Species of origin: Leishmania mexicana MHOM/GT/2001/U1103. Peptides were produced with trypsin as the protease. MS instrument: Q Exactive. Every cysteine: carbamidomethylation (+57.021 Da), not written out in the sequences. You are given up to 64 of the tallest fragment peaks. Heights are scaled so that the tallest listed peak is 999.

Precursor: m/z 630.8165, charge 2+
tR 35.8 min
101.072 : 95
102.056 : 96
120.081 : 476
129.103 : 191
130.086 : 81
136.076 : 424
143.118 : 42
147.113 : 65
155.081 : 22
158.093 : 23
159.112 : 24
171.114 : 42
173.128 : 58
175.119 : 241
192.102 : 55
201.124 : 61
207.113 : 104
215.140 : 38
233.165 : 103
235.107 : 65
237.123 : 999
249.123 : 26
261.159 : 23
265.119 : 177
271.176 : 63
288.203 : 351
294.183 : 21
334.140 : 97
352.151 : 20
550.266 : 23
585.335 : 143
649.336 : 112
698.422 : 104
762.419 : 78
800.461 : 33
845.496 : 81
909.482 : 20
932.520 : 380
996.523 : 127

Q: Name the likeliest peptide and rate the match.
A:
* TYSFIVM[Oxidation]DLR 99%

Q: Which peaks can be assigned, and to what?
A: y1 = 175.119; y2 = 288.203; y4 = 550.266; y5 = 649.336; y6 = 762.419; y7 = 909.482; y8 = 996.523; b2 = 265.119; b3 = 352.151; y1-NH3 = 158.093; y2-NH3 = 271.176; y5-CH4SO = 585.335; y6-CH4SO = 698.422; y8-CH4SO = 932.520; b3-H2O = 334.140; a2 = 237.123; int SF-CO = 207.113; int FI-CO = 233.165; int SF = 235.107; int FI = 261.159; Imm-F = 120.081; Imm-Y = 136.076

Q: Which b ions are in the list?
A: b2 and b3.